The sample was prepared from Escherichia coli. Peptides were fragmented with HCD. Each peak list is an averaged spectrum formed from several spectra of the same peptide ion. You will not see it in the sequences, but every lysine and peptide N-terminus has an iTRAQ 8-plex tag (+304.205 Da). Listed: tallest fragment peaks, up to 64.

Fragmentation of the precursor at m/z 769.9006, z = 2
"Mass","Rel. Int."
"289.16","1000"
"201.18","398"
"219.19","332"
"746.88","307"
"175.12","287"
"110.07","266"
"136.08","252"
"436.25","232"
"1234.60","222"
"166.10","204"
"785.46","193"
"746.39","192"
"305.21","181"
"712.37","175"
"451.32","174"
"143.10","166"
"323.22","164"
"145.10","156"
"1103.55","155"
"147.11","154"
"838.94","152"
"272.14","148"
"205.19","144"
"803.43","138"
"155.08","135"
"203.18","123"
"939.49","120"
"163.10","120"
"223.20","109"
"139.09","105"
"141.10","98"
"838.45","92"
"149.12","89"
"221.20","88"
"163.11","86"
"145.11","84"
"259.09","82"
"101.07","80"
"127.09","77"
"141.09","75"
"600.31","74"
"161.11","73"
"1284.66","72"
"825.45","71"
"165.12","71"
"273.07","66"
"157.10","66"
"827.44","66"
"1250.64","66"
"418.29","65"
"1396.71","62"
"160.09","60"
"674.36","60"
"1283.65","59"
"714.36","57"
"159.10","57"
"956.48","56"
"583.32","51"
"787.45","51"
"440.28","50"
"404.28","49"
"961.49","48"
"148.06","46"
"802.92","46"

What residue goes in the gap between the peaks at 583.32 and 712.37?
The gap equals 129.05 and corresponds to glutamate (E), which has a residue mass of 129.04.

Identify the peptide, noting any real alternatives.
MFEINPVN[Deamidated]NR
Estimated confidence: confident

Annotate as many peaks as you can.
175.12 y1 | 272.14 y2-NH3 | 289.16 y2 | 305.21 intact tag | 436.25 b1 | 583.32 b2 | 600.31 y5 | 712.37 b3 | 714.36 y6 | 825.45 b4 | 827.44 y7 | 939.49 b5 | 956.48 y8 | 1103.55 y9 | 1250.64 b8

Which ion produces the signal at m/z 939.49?
The peak at m/z 939.49 is the ion b5, which here means the first 5 residues (MFEIN), charge 1+.